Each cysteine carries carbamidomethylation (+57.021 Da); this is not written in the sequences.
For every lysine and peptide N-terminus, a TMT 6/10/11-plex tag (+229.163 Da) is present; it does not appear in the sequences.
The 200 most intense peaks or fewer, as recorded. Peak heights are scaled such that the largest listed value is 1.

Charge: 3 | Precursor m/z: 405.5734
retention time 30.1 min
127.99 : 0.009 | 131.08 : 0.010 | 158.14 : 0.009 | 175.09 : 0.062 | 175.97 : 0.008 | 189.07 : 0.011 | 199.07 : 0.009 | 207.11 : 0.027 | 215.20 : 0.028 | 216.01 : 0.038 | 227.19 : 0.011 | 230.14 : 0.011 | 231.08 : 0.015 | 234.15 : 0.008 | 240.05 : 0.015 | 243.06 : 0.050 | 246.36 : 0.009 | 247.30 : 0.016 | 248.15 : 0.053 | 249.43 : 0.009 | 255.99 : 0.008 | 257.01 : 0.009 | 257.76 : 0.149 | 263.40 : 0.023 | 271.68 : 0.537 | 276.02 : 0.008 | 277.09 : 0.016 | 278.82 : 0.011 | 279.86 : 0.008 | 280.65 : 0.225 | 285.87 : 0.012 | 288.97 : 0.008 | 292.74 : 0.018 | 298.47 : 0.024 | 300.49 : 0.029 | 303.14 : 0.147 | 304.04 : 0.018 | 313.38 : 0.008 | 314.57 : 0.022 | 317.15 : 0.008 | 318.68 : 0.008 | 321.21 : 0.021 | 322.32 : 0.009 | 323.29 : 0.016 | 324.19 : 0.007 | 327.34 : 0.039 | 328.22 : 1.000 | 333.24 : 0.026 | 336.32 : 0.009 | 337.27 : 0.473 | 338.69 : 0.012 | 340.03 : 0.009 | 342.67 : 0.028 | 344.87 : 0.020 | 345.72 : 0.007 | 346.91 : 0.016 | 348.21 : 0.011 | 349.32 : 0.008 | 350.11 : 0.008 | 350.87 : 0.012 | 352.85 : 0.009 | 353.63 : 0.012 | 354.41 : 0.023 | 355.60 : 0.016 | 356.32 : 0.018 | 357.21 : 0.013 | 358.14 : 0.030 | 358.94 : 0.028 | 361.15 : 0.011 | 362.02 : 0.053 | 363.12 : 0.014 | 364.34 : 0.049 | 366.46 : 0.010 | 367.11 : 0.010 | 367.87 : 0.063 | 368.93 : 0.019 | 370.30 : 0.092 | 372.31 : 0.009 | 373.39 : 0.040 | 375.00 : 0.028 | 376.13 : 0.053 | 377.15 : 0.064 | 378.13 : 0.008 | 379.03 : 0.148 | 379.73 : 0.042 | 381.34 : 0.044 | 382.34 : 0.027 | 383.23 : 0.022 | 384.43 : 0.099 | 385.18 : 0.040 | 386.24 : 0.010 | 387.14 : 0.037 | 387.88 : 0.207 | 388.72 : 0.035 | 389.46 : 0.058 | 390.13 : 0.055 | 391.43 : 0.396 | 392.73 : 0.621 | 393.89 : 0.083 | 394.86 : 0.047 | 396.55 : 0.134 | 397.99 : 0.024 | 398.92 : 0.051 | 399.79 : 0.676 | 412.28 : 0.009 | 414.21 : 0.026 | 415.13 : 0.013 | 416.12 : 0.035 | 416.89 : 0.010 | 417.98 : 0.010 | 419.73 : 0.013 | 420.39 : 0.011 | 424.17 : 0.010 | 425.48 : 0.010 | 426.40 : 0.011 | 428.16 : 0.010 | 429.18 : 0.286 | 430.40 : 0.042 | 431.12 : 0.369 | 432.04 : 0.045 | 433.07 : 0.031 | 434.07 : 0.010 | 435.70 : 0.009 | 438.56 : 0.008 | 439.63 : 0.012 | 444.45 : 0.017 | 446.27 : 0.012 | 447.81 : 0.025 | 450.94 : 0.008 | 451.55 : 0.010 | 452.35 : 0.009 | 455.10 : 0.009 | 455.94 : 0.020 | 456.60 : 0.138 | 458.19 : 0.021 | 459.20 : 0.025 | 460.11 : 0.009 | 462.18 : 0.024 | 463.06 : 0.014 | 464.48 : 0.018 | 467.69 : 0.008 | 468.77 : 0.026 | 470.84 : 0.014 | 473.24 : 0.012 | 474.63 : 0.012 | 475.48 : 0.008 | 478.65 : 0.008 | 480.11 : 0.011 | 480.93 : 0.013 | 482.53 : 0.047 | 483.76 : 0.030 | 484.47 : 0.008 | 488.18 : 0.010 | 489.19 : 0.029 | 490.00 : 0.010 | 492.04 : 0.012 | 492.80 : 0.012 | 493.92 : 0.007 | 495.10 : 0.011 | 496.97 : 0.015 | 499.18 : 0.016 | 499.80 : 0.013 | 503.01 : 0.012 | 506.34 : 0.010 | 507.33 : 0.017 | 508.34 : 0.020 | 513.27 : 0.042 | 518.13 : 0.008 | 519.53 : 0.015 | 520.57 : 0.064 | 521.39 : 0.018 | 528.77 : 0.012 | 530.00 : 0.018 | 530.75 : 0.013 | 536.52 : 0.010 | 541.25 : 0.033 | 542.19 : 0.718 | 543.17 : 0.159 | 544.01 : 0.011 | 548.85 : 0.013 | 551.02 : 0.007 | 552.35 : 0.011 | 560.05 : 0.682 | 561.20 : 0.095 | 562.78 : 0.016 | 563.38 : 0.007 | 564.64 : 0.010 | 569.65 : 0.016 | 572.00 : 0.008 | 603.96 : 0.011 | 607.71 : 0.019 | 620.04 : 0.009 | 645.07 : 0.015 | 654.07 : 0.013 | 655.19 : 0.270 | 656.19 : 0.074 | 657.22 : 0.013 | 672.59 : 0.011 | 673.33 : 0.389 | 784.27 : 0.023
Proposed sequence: QALLEQQR - 99%
Chemical formula: C49[13C]4H92N15[15N]O16
Theoretical neutral mass: 1213.6982 Da
Precursor error: +0.2 ppm
Matched intensity: 61%
Protein: Intersectin-1 (Itsn1, Q9Z0R4)
Protein positions: 369-376
Order not fixed by the main ion series: A2-L3
Fragment matches: 175.09 (y(1)), 271.68 (b(3)(2+) or y(4)-H2O(2+)), 280.65 (y(4)(2+)), 303.14 (y(2)), 328.22 (b(4)(2+)), 337.27 (y(5)(2+)), 358.14 (b(1)), 392.73 (b(5)(2+)), 399.79 (precursor-H2O(3+)), 429.18 (b(2) or y(7)(2+)), 431.12 (y(3)), 432.04 (y(3)+i), 456.60 (b(6)(2+)), 542.19 (b(3)), 543.17 (b(3)+i), 560.05 (y(4)), 561.20 (y(4)+i), 655.19 (b(4)), 656.19 (b(4)+i), 673.33 (y(5))

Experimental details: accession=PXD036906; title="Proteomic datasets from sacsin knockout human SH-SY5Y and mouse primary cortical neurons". Sample: Mus musculus. The protease used was trypsin. Fragmentation mode: CID. Fragments were measured at unit resolution, so match them within 0.5 m/z.